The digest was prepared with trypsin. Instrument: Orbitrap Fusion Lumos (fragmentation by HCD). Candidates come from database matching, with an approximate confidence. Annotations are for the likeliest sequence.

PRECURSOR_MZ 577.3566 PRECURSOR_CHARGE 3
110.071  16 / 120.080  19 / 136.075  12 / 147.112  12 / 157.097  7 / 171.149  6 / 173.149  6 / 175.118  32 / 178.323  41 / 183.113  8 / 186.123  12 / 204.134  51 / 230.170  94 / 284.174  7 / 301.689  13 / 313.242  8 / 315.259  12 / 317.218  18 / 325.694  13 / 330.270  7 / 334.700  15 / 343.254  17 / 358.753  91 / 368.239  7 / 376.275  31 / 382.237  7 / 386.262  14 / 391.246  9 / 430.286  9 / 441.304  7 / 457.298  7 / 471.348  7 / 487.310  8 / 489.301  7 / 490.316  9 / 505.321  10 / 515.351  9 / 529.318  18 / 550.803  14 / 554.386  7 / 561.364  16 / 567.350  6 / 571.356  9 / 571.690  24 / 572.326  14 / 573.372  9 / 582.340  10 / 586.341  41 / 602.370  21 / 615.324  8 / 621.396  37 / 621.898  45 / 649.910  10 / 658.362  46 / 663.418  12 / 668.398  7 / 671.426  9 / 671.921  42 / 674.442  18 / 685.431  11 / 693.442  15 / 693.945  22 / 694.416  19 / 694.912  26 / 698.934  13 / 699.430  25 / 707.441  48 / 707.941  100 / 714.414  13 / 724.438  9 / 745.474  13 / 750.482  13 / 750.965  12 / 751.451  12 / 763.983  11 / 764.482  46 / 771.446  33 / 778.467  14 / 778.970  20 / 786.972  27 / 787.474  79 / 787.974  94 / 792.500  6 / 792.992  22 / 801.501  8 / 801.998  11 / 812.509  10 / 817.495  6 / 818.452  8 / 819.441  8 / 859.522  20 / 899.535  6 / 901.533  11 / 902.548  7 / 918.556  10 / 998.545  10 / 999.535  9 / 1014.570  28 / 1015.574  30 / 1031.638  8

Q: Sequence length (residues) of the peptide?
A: It has 11 residues.

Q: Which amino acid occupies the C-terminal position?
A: Arginine [R].

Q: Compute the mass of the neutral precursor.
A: 1729.048 Da = 3 × (m/z − 1.00728).

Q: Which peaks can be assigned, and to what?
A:
y1 +R: 175.118
y4^2 +ALK[+229.1629]: 358.753
y6 +SN[+0.9840]: 918.556
y7 +L: 1031.638
y10^2 +NEI: 694.416
b1 +[+229.1629]-I: 343.254
b2 +N: 457.298
b3 +E: 586.341
b4 +I: 699.430
b5 +L: 812.509
b6 +S: 899.535
b7 +N[+0.9840]: 1014.570
b10^2 +ALK[+229.1629]: 778.467
y2-NH3: 515.351
y6-NH3: 901.533
a1: 315.259
a4: 671.426
precursor-H2O^3: 571.356
precursor-NH3^3: 571.690
whole tag: 230.170
y10^2+i: 694.912
b10^2+i: 778.970
b7+i: 1015.574

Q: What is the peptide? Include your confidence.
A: {"[+229.1629]-INEILSN[+0.9840]ALK[+229.1629]R": "98%"}

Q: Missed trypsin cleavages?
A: The chain stayed uncut after K10, which makes 1.

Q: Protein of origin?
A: Heterogeneous nuclear ribonucleoprotein M (HNRNPM, P52272), residues 372 to 382.